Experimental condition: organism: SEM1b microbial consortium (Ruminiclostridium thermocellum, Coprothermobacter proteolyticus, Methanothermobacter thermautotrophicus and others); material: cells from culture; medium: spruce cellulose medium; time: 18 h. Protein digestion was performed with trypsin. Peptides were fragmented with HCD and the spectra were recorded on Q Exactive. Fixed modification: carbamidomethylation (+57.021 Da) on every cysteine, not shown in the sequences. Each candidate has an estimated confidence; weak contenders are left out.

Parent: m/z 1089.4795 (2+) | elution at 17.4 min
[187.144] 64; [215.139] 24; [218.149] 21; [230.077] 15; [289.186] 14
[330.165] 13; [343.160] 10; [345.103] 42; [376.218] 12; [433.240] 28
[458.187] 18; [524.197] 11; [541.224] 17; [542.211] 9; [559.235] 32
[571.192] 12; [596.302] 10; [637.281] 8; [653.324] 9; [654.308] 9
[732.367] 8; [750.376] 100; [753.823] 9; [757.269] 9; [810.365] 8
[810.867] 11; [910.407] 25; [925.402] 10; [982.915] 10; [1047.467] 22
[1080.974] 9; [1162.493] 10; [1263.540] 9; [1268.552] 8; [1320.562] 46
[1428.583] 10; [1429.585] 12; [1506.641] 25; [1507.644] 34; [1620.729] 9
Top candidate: TIDNDLWGTDHCPGYGSAAK [near certain, 99%]
Modified residues: only the fixed ones
Chemical formula: C93H136N26O33S
Theoretical neutral mass: 2176.9484 Da
Bond coverage: 16 of 19
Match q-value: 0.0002
Protein's organism: Acetivibrio thermocellus
Measured neutral mass: 2176.944 Da
Residues whose order the peaks leave open: T1-I2, N4-D5, A19-K20
Annotation:
[187.144] 64 "a2+"; [215.139] 24 "b2+"; [218.149] 21 "y2+"; [230.077] 15 "int DN"; [289.186] 14 "y3+"
[330.165] 13 "b3+"; [343.160] 10 "int IDN"; [345.103] 42 "int DND"; [376.218] 12 "y4+"; [433.240] 28 "y5+"
[458.187] 18 "int IDND"; [524.197] 11 "?"; [541.224] 17 "b5-H2O+"; [542.211] 9 "b5-NH3+"; [559.235] 32 "b5+"
[571.192] 12 "?"; [596.302] 10 "y6+"; [637.281] 8 "?"; [653.324] 9 "y7+"; [654.308] 9 "b6-H2O+"
[732.367] 8 "y8-H2O+"; [750.376] 100 "y8+"; [753.823] 9 "y14++"; [757.269] 9 "?"; [810.365] 8 "y15++"
[810.867] 11 "y15++ isotope"; [910.407] 25 "y9+"; [925.402] 10 "?"; [982.915] 10 "?"; [1047.467] 22 "y10+"
[1080.974] 9 "prec-NH3++"; [1162.493] 10 "y11+"; [1263.540] 9 "y12+"; [1268.552] 8 "b11+"; [1320.562] 46 "y13+"
[1428.583] 10 "b12+"; [1429.585] 12 "b12+ isotope"; [1506.641] 25 "y14+"; [1507.644] 34 "y14+ isotope"; [1620.729] 9 "?"